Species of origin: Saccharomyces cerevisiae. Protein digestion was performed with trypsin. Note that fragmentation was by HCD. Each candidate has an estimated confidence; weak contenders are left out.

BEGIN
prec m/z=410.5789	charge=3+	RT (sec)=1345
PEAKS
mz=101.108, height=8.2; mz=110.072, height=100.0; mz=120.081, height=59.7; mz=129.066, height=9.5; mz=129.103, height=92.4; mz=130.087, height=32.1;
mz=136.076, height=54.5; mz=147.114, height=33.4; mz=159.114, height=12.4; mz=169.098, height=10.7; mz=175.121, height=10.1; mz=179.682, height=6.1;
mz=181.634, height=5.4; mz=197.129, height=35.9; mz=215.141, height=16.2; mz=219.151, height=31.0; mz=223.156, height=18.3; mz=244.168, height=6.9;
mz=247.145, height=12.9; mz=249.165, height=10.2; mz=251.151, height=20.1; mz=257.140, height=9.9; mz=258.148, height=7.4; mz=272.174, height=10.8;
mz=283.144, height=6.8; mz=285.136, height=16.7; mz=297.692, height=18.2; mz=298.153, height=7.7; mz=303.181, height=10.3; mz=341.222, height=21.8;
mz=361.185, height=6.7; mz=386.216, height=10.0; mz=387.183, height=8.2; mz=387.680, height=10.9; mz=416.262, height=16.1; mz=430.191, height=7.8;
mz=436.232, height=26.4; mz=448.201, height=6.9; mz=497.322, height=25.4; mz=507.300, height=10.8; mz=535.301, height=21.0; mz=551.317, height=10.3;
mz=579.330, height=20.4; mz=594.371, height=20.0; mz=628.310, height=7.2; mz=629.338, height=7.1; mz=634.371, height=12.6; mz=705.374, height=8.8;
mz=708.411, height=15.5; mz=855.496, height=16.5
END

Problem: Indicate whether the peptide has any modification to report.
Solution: No, none to report.

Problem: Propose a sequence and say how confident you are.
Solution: KFVFNPPKPR (0.99)

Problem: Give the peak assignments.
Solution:
101.108,a1
120.081,imm. F
175.121,y1
249.165,y4++
272.174,y2
297.692,y5++
497.322,y4
551.317,y9++
594.371,y5
708.411,y6
855.496,y7